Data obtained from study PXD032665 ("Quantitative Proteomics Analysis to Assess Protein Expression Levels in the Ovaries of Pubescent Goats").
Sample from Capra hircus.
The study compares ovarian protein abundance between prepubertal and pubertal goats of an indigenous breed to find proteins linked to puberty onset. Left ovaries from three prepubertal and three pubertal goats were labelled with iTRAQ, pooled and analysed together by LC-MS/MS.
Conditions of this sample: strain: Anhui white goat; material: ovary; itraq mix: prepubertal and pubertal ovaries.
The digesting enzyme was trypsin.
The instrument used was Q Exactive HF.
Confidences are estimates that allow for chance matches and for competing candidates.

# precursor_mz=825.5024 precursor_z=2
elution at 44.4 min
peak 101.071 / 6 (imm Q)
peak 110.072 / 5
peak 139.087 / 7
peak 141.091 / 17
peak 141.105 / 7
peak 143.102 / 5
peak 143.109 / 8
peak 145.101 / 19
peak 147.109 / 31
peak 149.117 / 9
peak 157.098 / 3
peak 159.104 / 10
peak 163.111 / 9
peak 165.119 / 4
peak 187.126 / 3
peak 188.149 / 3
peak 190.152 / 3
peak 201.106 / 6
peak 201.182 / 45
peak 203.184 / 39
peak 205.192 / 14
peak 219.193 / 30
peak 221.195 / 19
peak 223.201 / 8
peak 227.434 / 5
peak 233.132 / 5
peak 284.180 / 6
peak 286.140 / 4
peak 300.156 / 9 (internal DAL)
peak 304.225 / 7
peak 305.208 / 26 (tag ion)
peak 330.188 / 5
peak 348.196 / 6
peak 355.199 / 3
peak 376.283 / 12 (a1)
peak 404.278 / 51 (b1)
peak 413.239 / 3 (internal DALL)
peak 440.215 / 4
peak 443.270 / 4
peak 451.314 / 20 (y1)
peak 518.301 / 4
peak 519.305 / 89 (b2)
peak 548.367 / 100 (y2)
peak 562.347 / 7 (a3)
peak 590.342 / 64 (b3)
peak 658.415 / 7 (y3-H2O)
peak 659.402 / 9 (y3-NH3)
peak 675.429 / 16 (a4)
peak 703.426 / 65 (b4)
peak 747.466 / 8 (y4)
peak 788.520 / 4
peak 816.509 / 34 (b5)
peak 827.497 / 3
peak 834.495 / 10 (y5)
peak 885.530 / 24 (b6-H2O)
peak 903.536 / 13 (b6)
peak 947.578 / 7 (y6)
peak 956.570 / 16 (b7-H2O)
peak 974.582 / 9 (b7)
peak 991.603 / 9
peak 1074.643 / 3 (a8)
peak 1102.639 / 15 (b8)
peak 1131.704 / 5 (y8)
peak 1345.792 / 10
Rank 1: (+304.21)-VDALLSAQPK(+304.21) (prob. 0.99)
Modifications: an iTRAQ 8-plex tag on the N-terminus and an iTRAQ 8-plex tag on K10
Calculated monoisotopic mass: 1648.9973 Da
Precursor mass error: -4.3 ppm
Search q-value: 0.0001
Neutral mass: 1648.990 Da
Residues whose order the peaks leave open: none